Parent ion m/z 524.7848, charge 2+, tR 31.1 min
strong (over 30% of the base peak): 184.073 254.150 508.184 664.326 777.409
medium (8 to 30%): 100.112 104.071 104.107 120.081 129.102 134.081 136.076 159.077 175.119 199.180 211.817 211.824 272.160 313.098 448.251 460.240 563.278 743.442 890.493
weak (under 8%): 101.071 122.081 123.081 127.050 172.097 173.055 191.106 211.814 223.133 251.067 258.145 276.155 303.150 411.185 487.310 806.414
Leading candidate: GTLITDVSSR [99%]
Modified residues: none | Chemical formula: C43H77N13O17 | Calculated monoisotopic mass: 1047.5560 Da | Precursor mass error: -0.9 ppm | Bonds covered: 6 of 9 | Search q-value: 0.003 | Specificity: one end was not made by the enzyme | Order taken from the database: G1-T2, V7-S9
Peak assignments: 159.077 -> b2, 175.119 -> y1, 254.150 -> b3-H2O, 272.160 -> b3, 448.251 -> y4, 563.278 -> y5, 664.326 -> y6, 777.409 -> y7, 890.493 -> y8

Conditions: A palaeoproteomic workflow was tested on laboratory paint reconstructions (mock-ups with egg or animal glue binders and various pigments, sampled as large and small samples) and then applied to micro-samples from a 15th-century panel painting to identify proteinaceous binders and their species of origin. This run is the large sample from paint mock-up C. Experimental condition: material: paint reconstruction (mock-up). The protein sample was treated with trypsin for digestion. These are HCD spectra.